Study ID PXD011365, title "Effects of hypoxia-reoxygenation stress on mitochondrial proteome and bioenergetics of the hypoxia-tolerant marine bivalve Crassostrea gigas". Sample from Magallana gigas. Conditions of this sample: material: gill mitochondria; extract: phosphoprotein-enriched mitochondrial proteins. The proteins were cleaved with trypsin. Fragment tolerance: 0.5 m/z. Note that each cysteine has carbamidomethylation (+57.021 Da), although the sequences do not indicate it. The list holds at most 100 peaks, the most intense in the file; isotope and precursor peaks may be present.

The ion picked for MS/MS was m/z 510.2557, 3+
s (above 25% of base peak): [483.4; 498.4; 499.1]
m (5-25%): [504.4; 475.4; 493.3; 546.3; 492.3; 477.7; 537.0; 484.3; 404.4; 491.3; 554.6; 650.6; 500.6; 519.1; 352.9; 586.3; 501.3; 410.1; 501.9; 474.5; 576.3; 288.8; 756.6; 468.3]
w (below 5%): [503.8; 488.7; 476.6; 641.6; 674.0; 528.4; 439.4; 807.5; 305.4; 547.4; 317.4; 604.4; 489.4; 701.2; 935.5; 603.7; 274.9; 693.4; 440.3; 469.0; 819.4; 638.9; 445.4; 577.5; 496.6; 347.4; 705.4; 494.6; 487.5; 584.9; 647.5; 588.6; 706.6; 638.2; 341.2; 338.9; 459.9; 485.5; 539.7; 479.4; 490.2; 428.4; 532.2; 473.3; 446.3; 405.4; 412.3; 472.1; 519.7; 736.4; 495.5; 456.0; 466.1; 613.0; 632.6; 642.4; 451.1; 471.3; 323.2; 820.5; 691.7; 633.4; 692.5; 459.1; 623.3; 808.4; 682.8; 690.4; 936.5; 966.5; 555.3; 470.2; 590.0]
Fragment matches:
ion	m/z
y3	305.4
y7^2	347.4
y4 or y8^2	404.4
y5	475.4
b9-18^2	483.4
b9^2	492.3
p-18^3	504.4
y11^2	537.0
y6	546.3
y6 iso1	547.4
b11-18^2	554.6
y13^2	650.6
y7	693.4
y8	807.5
y8 iso1	808.4
y10	935.5
y10 iso1	936.5
Likeliest peptide: QTQVHGANM(ox)AAVSAK
How sure: 0.99
Calculated mass: 1527.7464 Da
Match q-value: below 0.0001
Neutral mass: 1527.745 Da
Residues whose order the peaks leave open: Q1-T2, Q3-V4, G6-A7, A11-V12, S13-K15